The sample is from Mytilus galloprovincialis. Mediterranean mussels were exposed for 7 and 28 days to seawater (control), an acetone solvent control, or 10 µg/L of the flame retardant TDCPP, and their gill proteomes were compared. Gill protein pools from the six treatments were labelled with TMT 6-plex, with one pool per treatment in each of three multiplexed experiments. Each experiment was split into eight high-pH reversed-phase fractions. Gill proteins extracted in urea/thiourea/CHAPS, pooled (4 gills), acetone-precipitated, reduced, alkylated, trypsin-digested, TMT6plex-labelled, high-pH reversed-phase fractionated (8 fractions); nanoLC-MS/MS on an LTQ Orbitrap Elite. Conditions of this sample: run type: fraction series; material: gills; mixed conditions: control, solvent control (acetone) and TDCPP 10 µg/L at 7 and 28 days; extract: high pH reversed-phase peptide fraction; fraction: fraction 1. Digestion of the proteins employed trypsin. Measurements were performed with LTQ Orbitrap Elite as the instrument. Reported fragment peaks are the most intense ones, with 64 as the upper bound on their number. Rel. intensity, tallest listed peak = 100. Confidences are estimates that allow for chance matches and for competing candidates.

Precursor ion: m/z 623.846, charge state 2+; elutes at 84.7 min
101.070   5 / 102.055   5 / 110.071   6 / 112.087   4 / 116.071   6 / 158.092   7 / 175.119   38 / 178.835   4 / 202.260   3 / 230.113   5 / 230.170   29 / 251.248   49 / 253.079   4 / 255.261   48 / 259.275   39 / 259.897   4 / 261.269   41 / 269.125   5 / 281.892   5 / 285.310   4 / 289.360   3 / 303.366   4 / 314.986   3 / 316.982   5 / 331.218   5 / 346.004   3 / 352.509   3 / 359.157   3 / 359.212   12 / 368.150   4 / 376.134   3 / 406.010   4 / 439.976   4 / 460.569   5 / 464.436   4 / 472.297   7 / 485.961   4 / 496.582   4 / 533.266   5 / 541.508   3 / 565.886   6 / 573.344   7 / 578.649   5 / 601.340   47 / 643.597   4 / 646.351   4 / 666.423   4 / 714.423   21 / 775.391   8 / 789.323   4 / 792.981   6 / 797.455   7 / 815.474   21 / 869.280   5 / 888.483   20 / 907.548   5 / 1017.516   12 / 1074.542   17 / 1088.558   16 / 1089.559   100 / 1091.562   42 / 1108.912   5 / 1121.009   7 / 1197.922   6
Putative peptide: (+229.16)-ELELTQER [secure]
Modifications: a TMT 6/10/11-plex tag on the N-terminus
Protein's organism: Mytilus galloprovincialis
Precursor neutral mass: 1245.677 Da
Stretches of unproven order: Q6-E7
Peak annotations:
ion	m/z
b3	601.340
y1	175.119
intact tag	230.170
b5	815.474
b4	714.423
y7	888.483
b1	359.212
y6	775.391
b2	472.297
b5-18	797.455
y1-17	158.092
a3	573.344
a1	331.218
imm. Q	101.070
imm. E	102.055
y4	533.266
y5	646.351
imm. R-17	112.087
TQE internal	359.157